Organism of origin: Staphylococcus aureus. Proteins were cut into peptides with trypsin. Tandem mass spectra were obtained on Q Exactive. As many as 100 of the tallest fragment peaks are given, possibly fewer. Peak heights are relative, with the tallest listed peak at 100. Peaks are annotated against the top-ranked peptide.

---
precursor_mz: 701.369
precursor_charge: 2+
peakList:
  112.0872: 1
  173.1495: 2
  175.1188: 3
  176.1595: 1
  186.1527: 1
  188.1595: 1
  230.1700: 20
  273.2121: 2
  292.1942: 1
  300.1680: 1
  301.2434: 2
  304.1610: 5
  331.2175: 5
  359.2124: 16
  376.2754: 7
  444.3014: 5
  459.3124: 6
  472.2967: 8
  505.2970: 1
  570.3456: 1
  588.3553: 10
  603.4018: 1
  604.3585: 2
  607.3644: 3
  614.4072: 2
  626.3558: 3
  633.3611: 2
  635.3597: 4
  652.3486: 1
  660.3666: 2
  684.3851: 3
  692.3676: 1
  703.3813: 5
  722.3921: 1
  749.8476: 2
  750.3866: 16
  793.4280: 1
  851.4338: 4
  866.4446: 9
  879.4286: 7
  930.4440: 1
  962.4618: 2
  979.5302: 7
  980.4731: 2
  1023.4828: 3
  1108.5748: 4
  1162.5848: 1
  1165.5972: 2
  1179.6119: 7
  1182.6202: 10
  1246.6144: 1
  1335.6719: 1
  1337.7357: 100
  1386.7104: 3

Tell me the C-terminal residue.
Residue: lysine (K).

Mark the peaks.
376.2754  y1 +K(+229.16)
652.3486  y3 +EM(+15.99)
930.4440  y5 +YD
359.2124  b1 +(+229.16)-E
472.2967  b2 +I
635.3597  b3 +Y
750.3866  b4 +D
879.4286  b5 +E
459.3124  y2-CH4SO
505.2970  y2-H2O
588.3553  y3-CH4SO
703.3813  y4-CH4SO
866.4446  y5-CH4SO
979.5302  y6-CH4SO
962.4618  b6-CH4SO
331.2175  a1
444.3014  a2
607.3644  a3
722.3921  a4
851.4338  a5
692.3676  parent-H2O^2+
230.1700  intact tag

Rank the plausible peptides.
(+229.16)-EIYDEM(+15.99)K(+229.16) - 0.99